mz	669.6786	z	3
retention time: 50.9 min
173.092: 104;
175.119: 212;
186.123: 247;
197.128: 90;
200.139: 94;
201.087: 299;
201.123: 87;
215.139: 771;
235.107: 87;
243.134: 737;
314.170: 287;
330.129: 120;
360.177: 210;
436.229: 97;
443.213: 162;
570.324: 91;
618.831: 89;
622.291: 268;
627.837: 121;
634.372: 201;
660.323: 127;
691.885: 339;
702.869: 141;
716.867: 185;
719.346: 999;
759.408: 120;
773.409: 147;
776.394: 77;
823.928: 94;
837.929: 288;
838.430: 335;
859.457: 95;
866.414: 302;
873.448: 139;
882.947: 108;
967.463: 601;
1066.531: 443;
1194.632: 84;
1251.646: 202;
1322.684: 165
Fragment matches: y1 175.119 | y3 436.229 | y5 622.291 | y6 719.346 | y6(2+) 360.177 | y7 866.414 | y8 967.463 | y9 1066.531 | y10 1194.632 | y11 1251.646 | y12 1322.684 | y16(2+) 882.947 | b2 243.134 | b3 314.170 | b4 443.213 | y15-18(2+) 838.430 | a2 215.139 | int EA-28 173.092 | int GK 186.123 | int EA 201.087 | int VT 201.123 | int EAE 330.129
Match: IEAELEAGKVTFPGENFR
Assignment confidence: confident
Molecular formula: C90H139N23O29
Calculated monoisotopic mass: 2006.0109 Da
Matched intensity: 73%
Bond coverage: 13 of 17
Residues whose order the peaks leave open: I1-E2, L5-E6, G14-E15, N16-F17

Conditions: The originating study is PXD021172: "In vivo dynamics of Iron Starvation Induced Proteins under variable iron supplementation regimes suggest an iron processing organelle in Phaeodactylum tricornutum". The sample derives from Phaeodactylum tricornutum. Recorded for this sample: material: cells. The peptides result from digestion with trypsin. Measured on Q Exactive Plus.